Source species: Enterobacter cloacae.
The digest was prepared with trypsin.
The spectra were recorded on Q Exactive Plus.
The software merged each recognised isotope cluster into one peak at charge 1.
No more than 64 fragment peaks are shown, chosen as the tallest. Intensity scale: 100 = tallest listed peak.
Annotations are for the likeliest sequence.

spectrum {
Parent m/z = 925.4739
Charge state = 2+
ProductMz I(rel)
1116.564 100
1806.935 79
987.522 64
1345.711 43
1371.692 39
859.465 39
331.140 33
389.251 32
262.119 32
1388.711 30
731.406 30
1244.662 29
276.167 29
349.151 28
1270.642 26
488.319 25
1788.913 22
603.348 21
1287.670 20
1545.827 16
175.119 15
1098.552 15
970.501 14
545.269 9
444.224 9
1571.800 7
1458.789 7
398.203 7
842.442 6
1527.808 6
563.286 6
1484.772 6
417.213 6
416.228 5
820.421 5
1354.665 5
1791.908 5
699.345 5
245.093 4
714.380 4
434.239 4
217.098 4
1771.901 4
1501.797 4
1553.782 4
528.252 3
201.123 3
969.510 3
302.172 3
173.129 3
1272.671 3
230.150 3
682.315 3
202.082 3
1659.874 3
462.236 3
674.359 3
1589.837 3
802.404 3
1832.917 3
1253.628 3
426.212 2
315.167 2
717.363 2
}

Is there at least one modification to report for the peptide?
Yes, as follows: carbamylation on K6.

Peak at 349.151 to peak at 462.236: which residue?
Gap 113.085: leucine or isoleucine (L/I), residue mass 113.084.

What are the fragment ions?
173.13 -> int. SL-28, 175.12 -> y1, 201.12 -> int. SL, 202.08 -> int. NS, 245.09 -> b2-17, 262.12 -> b2, 276.17 -> y2, 302.17 -> int. SLT, 315.17 -> int. NSL, 331.14 -> b3-18, 349.15 -> b3, 389.25 -> y3, 434.24 -> a4, 444.22 -> b4-18, 462.24 -> b4, 488.32 -> y4, 545.27 -> b5-18, 563.29 -> b5, 603.35 -> y5, 714.38 -> y6-17, 717.36 -> b6-17, 731.41 -> y6, 842.44 -> y7-17, 859.47 -> y7, 969.51 -> y8-18, 970.50 -> y8-17, 987.52 -> y8, 1098.55 -> y9-18, 1116.56 -> y9, 1270.64 -> y10-17, 1287.67 -> y10, 1371.69 -> y11-17, 1388.71 -> y11, 1484.77 -> y12-17, 1501.80 -> y12, 1571.80 -> y13-17

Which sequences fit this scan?
FNSLTK(+43.01)EQQQDVITR
ID confidence: 90%

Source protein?
Formate acetyltransferase (WP5S18C02_16880, A0A6S5JQE4), residues 740 to 754; number of other genes with the same peptide: 2.